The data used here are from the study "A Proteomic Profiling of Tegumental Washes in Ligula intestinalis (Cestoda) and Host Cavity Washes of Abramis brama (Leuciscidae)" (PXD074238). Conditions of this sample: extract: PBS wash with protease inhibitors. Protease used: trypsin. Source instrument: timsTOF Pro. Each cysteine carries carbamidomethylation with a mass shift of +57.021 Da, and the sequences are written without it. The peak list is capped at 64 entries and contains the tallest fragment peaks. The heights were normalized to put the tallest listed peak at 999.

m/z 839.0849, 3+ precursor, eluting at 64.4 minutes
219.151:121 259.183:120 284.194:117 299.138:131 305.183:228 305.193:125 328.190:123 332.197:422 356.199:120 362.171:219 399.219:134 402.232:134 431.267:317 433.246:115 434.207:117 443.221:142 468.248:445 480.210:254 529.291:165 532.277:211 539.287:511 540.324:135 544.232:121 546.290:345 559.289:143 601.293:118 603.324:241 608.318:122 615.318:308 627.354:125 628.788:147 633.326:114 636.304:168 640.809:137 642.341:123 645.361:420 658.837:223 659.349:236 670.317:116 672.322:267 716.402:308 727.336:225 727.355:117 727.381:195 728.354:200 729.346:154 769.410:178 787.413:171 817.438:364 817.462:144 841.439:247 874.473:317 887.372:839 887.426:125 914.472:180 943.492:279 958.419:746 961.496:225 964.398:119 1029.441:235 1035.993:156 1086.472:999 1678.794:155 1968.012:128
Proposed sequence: LAFVDVATGSLGQGLGAACGMAYTGK
How sure: very high
PTMs: only the fixed ones | Molecular formula: C109H175N29O35S2 | Monoisotopic mass: 2514.2247 Da | Precursor error: +3.3 ppm | Matched intensity: 53% | Bond coverage: 18 of 25 | Observed mass: 2514.233 Da | Residues the ladder does not order: L1-F3, L11-Q13, G14-L15, T24-K26
Marked peaks: y3 = 305.183, b3 = 332.197, int FVD = 362.171, b4 = 431.267, y4 = 468.248, y5 = 539.287, b5 = 546.290, b6-H2O = 627.354, y13 2+ = 628.788, b6 = 645.361, y6 = 670.317, b7 = 716.402, y7 = 727.336, b8 = 817.438, b9 = 874.473, y8 = 887.372, b10-H2O = 943.492, y9 = 958.419, b10 = 961.496, y10 = 1029.441, y11 = 1086.472